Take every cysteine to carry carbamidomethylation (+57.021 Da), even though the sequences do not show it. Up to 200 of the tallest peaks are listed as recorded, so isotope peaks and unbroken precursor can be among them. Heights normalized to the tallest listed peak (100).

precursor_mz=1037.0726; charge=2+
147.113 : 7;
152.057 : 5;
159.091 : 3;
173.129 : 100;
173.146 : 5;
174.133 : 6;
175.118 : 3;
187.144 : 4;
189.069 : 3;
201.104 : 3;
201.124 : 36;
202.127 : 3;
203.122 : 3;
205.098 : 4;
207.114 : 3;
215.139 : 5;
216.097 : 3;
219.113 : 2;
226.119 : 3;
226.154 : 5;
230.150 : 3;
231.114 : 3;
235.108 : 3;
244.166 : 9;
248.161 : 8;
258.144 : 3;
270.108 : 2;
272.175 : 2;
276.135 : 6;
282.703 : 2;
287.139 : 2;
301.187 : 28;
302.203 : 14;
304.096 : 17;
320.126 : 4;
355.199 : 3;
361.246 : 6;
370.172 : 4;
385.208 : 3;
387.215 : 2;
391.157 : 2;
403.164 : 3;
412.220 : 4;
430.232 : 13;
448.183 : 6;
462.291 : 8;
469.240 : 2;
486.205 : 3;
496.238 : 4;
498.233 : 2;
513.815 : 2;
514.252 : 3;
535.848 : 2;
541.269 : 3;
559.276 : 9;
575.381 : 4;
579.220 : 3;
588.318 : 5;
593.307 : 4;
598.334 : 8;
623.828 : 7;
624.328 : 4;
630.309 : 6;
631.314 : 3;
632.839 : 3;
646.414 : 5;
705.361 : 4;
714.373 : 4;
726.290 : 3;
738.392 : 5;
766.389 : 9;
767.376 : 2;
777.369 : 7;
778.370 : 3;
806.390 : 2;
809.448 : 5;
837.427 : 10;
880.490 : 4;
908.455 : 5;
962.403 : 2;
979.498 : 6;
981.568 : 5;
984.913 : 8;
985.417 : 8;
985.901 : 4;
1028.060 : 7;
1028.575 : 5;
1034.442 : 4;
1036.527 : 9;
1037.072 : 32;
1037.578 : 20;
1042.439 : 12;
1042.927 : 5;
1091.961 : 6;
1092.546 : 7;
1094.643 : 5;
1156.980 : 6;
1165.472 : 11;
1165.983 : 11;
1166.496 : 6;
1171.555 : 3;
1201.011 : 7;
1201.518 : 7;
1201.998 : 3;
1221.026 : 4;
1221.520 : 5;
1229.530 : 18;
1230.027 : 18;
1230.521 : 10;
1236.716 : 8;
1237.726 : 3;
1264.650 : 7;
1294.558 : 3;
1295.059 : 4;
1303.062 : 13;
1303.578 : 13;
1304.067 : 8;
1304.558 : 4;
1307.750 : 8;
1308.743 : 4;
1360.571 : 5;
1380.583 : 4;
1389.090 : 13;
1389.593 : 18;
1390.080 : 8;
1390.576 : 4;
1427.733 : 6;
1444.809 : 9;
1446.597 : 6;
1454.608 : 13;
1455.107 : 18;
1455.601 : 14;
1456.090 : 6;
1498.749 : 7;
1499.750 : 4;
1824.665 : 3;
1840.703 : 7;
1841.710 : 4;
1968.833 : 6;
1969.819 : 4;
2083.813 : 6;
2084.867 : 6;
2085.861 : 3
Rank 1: ASAGTLGAHAAAITAYALTLTK
Conf.: confident, 99%
Mods: none; Molecular formula: C92H153N25O29; Monoisotopic mass: 2072.1266 Da; Precursor mass error: +1.9 ppm; Intensity explained: 24%; Bond coverage: 14 of 21; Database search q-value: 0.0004; Precursor neutral mass: 2072.131 Da; Order not shown by the fragments: A1-G4, T5-A8, T14-A15
Explained peaks: 1037.072 = p^2 | 1037.578 = p^2 iso1 | 837.427 = b10 | 1444.809 = y14 | 766.389 = b9 | 1307.750 = y13 | 1236.716 = y12 | 462.291 = y4 | 248.161 = y2 | 1264.650 = b15 | 1498.749 = b17 | 1028.060 = p-18^2 | 623.828 = b15-18^2 | 147.113 = y1 | 1427.733 = b16 | 361.246 = y3 | 979.498 = b12 | 981.568 = y9 | 908.455 = b11 | 1094.643 = y10 | 646.414 = y6 | 1028.575 = p-17^2 | 588.318 = b14-18^2 | 738.392 = a9 | 705.361 = b16-18^2 | 624.328 = b15-18^2 iso1 | 714.373 = b16^2 | 575.381 = y5 | 1308.743 = y13 iso1 | 1499.750 = b17 iso1 | 370.172 = b5-18 | 216.097 = internal SAG | 230.150 = y2-18 | 1237.726 = y12 iso1 | 632.839 = b15^2 | 287.139 = b4

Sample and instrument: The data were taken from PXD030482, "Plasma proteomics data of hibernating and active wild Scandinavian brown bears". This one is from Ursus arctos arctos. Recorded for this sample: material: blood plasma (EDTA); extract: 50K MWCO filter permeate. enzyme=trypsin. Peptides were fragmented with HCD and the spectra were recorded on Q Exactive HF.